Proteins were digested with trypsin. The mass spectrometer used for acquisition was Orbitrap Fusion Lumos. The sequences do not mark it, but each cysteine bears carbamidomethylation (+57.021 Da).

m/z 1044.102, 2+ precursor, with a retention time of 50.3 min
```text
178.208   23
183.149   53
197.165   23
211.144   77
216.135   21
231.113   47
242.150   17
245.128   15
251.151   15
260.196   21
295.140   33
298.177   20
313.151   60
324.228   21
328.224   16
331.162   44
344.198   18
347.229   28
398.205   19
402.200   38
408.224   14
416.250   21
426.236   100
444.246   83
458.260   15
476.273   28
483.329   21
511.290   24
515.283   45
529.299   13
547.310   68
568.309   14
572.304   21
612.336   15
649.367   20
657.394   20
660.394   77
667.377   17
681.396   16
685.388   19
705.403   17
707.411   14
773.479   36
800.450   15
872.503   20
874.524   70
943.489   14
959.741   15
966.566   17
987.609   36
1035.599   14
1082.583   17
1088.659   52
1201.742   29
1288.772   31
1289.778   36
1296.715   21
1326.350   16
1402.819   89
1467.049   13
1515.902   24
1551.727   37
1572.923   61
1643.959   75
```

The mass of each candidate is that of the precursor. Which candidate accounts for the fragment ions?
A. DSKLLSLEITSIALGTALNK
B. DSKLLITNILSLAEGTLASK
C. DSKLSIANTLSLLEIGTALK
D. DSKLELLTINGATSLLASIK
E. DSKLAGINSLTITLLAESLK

Final answer: E, DSKLAGINSLTITLLAESLK. Totals of matched b and y ions: 3 for A, 3 for B, 4 for C, 6 for D and 20 for E.

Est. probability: 99%
Annotation:
426.236,b4-H2O
1402.819,y13
444.246,b4
660.394,y6
1643.959,y16
874.524,y8
547.310,y5
1572.923,y15
313.151,b3-H2O
1088.659,y10
515.283,b5
331.162,b3
987.609,y9
773.479,y7
1289.778,y12 13C
1288.772,y12
1201.742,y11
347.229,y3
476.273,y4
1515.902,y14
1296.715,b13-H2O
416.250,a4
260.196,y2
216.135,SK internal
572.304,b6
657.394,a7
685.388,b7
1082.583,b11-H2O
242.150,LAG internal
667.377,b7-H2O
705.403,b14-H2O++
328.224,LTI internal
458.260,y4-H2O
1035.599,precursor-NH3++
529.299,y5-H2O